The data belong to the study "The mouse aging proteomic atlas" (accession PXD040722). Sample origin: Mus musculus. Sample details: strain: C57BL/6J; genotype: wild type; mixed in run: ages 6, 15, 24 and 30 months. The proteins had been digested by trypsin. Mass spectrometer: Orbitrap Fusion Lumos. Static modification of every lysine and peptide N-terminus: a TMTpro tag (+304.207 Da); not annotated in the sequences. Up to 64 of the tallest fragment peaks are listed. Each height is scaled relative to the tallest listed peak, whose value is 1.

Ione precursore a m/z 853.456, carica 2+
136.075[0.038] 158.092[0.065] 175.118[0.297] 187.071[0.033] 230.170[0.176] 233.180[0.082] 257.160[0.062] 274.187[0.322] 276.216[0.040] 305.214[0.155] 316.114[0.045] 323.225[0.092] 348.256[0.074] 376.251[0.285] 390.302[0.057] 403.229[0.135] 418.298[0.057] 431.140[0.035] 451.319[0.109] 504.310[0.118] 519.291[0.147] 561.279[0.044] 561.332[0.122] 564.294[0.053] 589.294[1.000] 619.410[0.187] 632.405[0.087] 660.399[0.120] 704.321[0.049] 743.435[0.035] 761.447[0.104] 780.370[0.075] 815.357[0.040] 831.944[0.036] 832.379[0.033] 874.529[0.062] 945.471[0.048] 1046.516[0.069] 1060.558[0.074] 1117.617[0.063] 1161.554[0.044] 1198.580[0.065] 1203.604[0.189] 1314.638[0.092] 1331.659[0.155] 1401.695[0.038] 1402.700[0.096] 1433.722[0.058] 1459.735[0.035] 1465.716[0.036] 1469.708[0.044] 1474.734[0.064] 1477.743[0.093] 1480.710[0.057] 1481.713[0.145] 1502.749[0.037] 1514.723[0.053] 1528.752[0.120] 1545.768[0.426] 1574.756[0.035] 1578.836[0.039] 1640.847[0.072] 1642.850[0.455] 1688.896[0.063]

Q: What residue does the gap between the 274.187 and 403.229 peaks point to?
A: The gap amounts to 129.042; the matching residue is glutamate (E) at residue mass 129.043.

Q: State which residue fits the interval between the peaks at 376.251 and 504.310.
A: The gap is 128.059, which matches glutamine (Q), residue mass 128.059.

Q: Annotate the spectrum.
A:
- 175.118: y(1) +R
- 274.187: y(2) +V
- 403.229: y(3) +E
- 589.294: y(5) +GE
- 704.321: y(6) +D
- 832.379: y(7) +Q
- 945.471: y(8) +L
- 1046.516: y(9) +T
- 376.251: b(1) +A
- 504.310: b(2) +Q
- 561.332: b(3) +G
- 660.399: b(4) +V
- 761.447: b(5) +T
- 874.529: b(6) +L
- 1117.617: b(8) +QD
- 158.092: y(1)-NH3
- 257.160: y(2)-NH3
- 815.357: y(7)-NH3
- 743.435: b(5)-H2O
- 348.256: a(1)
- 632.405: a(4)
- 187.071: internal GE
- 316.114: internal GEE
- 431.140: internal DGEE
- 305.214: cleaved tag

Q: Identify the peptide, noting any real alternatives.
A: AQGVTLQDGEEVR
Confidence in the match: 0.99
Not ruled out: nothing close